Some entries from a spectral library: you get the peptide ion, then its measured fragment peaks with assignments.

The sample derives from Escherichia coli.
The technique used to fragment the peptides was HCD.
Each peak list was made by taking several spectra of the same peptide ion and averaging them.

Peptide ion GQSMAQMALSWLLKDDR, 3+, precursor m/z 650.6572
Mz=186.088 | intensity=100 | annotation=b2; Mz=290.147 | intensity=99 | annotation=y2; Mz=1032.549 | intensity=98 | annotation=y8; Mz=169.061 | intensity=80 | annotation=b2-NH3; Mz=175.120 | intensity=61 | annotation=y1; Mz=1216.670 | intensity=58 | annotation=y10; Mz=1145.633 | intensity=55 | annotation=y9; Mz=646.354 | intensity=55 | annotation=y5;
Mz=759.438 | intensity=47 | annotation=y6; Mz=945.516 | intensity=46 | annotation=y7; Mz=273.120 | intensity=43 | annotation=b3; Mz=773.907 | intensity=41 | annotation=y13^2; Mz=882.943 | intensity=39 | annotation=y15^2; Mz=200.103 | intensity=38 | annotation=internal-AQ; Mz=1347.710 | intensity=36 | annotation=y11; Mz=533.271 | intensity=35 | annotation=y4;
Mz=674.360 | intensity=35 | annotation=y11^2; Mz=255.109 | intensity=34 | annotation=b3-H2O; Mz=219.080 | intensity=34 | annotation=internal-SM; Mz=152.035 | intensity=31; Mz=729.879 | intensity=30 | annotation=y12-NH3^2; Mz=405.172 | intensity=29 | annotation=y3; Mz=183.150 | intensity=28; Mz=159.092 | intensity=27 | annotation=Imm-W;
Mz=191.085 | intensity=26 | annotation=internal-SM-CO; Mz=608.839 | intensity=23 | annotation=y10^2; Mz=143.082 | intensity=22; Mz=738.388 | intensity=22 | annotation=y12^2; Mz=238.083 | intensity=20; Mz=839.428 | intensity=20 | annotation=y14^2; Mz=141.066 | intensity=20; Mz=226.120 | intensity=19;
Mz=256.092 | intensity=18 | annotation=b3-NH3; Mz=729.383 | intensity=16 | annotation=y12-H2O^2; Mz=516.778 | intensity=15 | annotation=y8^2; Mz=147.113 | intensity=14; Mz=573.319 | intensity=14 | annotation=y9^2; Mz=185.129 | intensity=14 | annotation=internal-AL; Mz=290.117 | intensity=14 | annotation=internal-SMA; Mz=311.135 | intensity=13
Probability: 99%

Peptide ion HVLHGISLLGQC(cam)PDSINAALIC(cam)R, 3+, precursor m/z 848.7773
Mz=1229.630 | intensity=100 | annotation=y11; Mz=817.435 | intensity=53 | annotation=y7; Mz=1017.551 | intensity=28 | annotation=y9; Mz=1155.664 | intensity=26 | annotation=b11; Mz=970.584 | intensity=24 | annotation=b9; Mz=632.355 | intensity=23 | annotation=y5; Mz=703.392 | intensity=20 | annotation=y6; Mz=857.499 | intensity=19 | annotation=b8;
Mz=657.383 | intensity=17 | annotation=b6; Mz=1389.662 | intensity=17 | annotation=y12; Mz=372.711 | intensity=16 | annotation=b7^2; Mz=561.318 | intensity=15 | annotation=y4; Mz=1027.605 | intensity=15 | annotation=b10; Mz=420.248 | intensity=15 | annotation=b8-H2O^2; Mz=930.519 | intensity=15 | annotation=y8; Mz=448.233 | intensity=15 | annotation=y3;
Mz=335.149 | intensity=14 | annotation=y2; Mz=578.335 | intensity=14 | annotation=b11^2; Mz=175.119 | intensity=13 | annotation=y1; Mz=1132.577 | intensity=13 | annotation=y10; Mz=429.253 | intensity=13 | annotation=b8^2; Mz=363.706 | intensity=12 | annotation=b7-H2O^2; Mz=1315.694 | intensity=12 | annotation=b12; Mz=615.319 | intensity=12 | annotation=y11^2;
Mz=839.490 | intensity=12 | annotation=b8-H2O; Mz=658.350 | intensity=12 | annotation=b12^2; Mz=522.819 | intensity=11; Mz=744.415 | intensity=11 | annotation=b7; Mz=300.119 | intensity=11 | annotation=internal-PDS; Mz=237.134 | intensity=10 | annotation=b2; Mz=485.795 | intensity=10 | annotation=b9^2; Mz=213.087 | intensity=8 | annotation=internal-PD;
Mz=695.333 | intensity=8 | annotation=y12^2; Mz=209.139 | intensity=8 | annotation=a2; Mz=1574.742 | intensity=8 | annotation=y14; Mz=514.306 | intensity=8 | annotation=b10^2; Mz=726.405 | intensity=7 | annotation=b7-H2O; Mz=487.277 | intensity=7 | annotation=b4; Mz=346.118 | intensity=7 | annotation=internal-GQC(cam); Mz=415.256 | intensity=7
Probability: 99%

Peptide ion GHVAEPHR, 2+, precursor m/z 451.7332
Mz=195.088 | intensity=100 | annotation=b2; Mz=609.310 | intensity=37 | annotation=y5; Mz=708.378 | intensity=36 | annotation=y6; Mz=409.230 | intensity=26 | annotation=y3; Mz=167.093 | intensity=26 | annotation=a2; Mz=175.119 | intensity=24 | annotation=y1; Mz=178.061 | intensity=23; Mz=294.156 | intensity=19 | annotation=b3;
Mz=110.072 | intensity=19 | annotation=Imm-H; Mz=112.051 | intensity=16; Mz=136.062 | intensity=11; Mz=434.214 | intensity=9; Mz=129.102 | intensity=8; Mz=152.057 | intensity=7; Mz=392.204 | intensity=7 | annotation=y3-NH3; Mz=84.081 | intensity=7;
Mz=70.066 | intensity=7 | annotation=Imm-P; Mz=150.066 | intensity=6; Mz=122.072 | intensity=5; Mz=538.273 | intensity=5 | annotation=y4; Mz=97.029 | intensity=5; Mz=86.097 | intensity=4; Mz=276.146 | intensity=4 | annotation=b3-H2O; Mz=235.119 | intensity=4 | annotation=internal-PH;
Mz=423.223 | intensity=4 | annotation=y7^2; Mz=72.081 | intensity=3 | annotation=Imm-V; Mz=209.140 | intensity=3 | annotation=internal-HV-CO; Mz=365.193 | intensity=3 | annotation=b4; Mz=166.061 | intensity=3; Mz=197.129 | intensity=3; Mz=237.135 | intensity=3 | annotation=internal-HV; Mz=158.092 | intensity=3 | annotation=y1-NH3;
Mz=147.113 | intensity=2; Mz=130.086 | intensity=2; Mz=112.087 | intensity=2 | annotation=Imm-R-NH3; Mz=494.236 | intensity=2 | annotation=b5; Mz=349.198 | intensity=2; Mz=266.161 | intensity=2 | annotation=a3
Probability: 99%